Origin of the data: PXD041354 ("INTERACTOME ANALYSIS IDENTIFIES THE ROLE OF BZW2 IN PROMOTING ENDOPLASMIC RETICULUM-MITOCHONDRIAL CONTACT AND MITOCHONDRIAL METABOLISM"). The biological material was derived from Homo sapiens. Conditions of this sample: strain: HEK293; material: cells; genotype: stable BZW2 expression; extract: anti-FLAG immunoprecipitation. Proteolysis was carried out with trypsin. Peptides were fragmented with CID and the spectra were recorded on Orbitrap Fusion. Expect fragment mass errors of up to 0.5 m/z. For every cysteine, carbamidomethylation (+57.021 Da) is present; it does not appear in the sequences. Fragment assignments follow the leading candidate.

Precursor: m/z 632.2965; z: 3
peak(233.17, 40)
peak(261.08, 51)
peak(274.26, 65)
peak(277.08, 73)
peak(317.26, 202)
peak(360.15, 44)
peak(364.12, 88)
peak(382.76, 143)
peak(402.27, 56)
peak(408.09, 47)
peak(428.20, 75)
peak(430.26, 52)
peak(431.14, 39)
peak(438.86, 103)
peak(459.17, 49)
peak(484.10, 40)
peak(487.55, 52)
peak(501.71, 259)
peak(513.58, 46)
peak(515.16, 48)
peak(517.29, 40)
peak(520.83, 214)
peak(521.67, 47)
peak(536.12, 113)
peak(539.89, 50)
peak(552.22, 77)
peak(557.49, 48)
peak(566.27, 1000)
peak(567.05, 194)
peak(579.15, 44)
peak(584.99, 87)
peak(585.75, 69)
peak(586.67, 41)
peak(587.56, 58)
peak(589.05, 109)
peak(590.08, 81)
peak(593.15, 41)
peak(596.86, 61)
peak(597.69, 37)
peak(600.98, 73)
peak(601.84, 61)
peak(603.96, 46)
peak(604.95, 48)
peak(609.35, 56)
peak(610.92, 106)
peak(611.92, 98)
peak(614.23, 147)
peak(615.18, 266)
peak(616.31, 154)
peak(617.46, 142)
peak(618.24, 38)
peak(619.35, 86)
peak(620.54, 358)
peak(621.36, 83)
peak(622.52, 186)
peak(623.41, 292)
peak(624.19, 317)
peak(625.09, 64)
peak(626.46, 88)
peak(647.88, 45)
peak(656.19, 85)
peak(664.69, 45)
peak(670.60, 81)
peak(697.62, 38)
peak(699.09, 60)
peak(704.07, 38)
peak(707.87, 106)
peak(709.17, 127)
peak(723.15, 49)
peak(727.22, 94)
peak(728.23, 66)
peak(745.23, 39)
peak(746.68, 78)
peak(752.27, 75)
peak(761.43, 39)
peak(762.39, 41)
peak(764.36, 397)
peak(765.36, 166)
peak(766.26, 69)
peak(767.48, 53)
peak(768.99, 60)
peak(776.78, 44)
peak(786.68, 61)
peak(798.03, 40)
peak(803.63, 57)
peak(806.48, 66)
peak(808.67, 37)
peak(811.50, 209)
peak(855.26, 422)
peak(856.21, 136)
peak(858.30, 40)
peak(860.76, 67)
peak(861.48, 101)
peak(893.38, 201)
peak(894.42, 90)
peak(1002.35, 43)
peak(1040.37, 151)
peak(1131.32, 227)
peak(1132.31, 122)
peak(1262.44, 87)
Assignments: {"317.26": "y_5++", "364.12": "b_6++", "382.76": "y_6++", "428.20": "b_7++", "501.71": "b_8++", "520.83": "y_8++", "536.12": "y_4", "566.27": "b_9++", "584.99": "y_9++", "615.18": "y_5-H2O", "620.54": "y_10++", "626.46": "precursor-H2O+++", "656.19": "b_5", "709.17": "b_6-H2O", "727.22": "b_6", "764.36": "y_6", "765.36": "y_6 isotope", "811.50": "b_13++", "855.26": "b_7", "856.21": "b_7 isotope", "893.38": "y_7", "894.42": "y_7 isotope", "1002.35": "b_8", "1040.37": "y_8", "1131.32": "b_9", "1132.31": "b_9 isotope", "1262.44": "b_10"}
Peptide: [Carbamyl]-DRDPEAQFEMPYVVR (60%); else none of these (40%)